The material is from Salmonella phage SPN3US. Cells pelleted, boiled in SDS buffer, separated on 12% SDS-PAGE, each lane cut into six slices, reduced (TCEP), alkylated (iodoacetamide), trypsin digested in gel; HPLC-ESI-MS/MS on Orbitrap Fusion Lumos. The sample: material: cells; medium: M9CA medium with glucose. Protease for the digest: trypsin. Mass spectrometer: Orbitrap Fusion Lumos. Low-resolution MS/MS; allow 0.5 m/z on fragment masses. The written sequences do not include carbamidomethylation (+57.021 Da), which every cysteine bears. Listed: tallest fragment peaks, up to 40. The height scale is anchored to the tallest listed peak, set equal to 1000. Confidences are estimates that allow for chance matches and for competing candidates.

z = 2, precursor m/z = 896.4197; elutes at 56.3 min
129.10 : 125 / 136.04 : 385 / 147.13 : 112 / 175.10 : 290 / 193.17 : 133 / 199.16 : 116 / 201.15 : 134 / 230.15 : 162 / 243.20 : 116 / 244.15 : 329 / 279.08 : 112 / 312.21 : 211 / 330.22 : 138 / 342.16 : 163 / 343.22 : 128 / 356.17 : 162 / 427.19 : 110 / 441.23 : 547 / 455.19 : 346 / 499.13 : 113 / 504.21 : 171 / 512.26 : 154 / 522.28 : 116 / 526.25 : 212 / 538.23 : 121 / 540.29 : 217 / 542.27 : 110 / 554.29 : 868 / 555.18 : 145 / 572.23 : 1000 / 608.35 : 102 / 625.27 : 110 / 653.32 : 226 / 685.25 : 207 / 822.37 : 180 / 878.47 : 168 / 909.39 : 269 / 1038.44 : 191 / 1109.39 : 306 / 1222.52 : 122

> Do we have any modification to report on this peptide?
Nope.

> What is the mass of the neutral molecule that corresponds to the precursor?
Applying (m/z − 1.00728) × 2 yields 1790.825 Da.

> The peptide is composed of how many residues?
16 residues in total.

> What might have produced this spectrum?
1. GYYDALAESHIPANDR | 99%

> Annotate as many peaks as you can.
y1	175.10
y5	572.23
y6	685.25
y7	822.37
y8	909.39
y8(2+)	455.19
y9	1038.44
y10	1109.39
y11	1222.52
b4	499.13
b10(2+)	554.29
a2	193.17
a3	356.17
Y immonium	136.04